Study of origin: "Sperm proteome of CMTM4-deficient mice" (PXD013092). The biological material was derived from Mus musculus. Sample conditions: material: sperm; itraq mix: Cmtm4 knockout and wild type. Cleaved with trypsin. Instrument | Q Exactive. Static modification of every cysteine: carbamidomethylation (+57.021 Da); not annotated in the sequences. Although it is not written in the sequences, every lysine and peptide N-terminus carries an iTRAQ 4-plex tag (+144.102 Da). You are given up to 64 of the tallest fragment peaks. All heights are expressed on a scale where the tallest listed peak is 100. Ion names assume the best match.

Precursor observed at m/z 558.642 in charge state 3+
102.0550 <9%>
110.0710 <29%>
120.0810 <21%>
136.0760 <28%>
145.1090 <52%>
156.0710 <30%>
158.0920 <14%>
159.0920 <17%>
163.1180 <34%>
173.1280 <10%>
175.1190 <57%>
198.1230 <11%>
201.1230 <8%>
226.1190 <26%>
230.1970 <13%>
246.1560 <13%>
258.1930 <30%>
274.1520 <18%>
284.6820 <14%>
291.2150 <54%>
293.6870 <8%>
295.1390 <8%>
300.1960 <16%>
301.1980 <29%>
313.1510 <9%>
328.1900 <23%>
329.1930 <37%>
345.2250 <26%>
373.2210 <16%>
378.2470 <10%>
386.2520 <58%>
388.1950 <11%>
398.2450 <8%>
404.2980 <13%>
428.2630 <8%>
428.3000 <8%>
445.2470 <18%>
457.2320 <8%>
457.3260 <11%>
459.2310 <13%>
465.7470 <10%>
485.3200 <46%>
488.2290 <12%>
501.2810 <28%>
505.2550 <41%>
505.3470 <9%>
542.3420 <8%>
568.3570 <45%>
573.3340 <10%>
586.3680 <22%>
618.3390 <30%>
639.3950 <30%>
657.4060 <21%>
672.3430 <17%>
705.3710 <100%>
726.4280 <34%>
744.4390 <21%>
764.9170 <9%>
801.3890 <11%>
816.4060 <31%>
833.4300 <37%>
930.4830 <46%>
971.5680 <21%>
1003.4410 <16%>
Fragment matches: [(145.1090, "intact tag"), (158.0920, "y1-NH3"), (173.1280, "internal VT-CO"), (175.1190, "y1"), (198.1230, "internal PQ-CO"), (201.1230, "internal VT"), (226.1190, "internal PQ"), (230.1970, "a1"), (258.1930, "b1"), (295.1390, "internal SPQ-H2O"), (313.1510, "internal SPQ"), (345.2250, "y3"), (386.2520, "b2"), (457.2320, "y8-NH3(2+)"), (457.3260, "a3"), (465.7470, "y8(2+)"), (485.3200, "b3"), (488.2290, "y4-NH3"), (505.2550, "y4"), (568.3570, "b4-H2O"), (586.3680, "b4"), (618.3390, "y5"), (639.3950, "b5-H2O"), (657.4060, "b5"), (705.3710, "y6"), (726.4280, "b6-H2O"), (744.4390, "b6"), (816.4060, "y7-NH3"), (833.4300, "y7"), (930.4830, "y8")]
Ranking:
* LQVTASPQSLCGLR [almost certain]
Modified residues: only the fixed ones
Explained intensity: 59%
Bond coverage: 12 of 13
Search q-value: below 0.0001
Neutral mass: 1672.904 Da
Order not fixed by the main ion series: G12-L13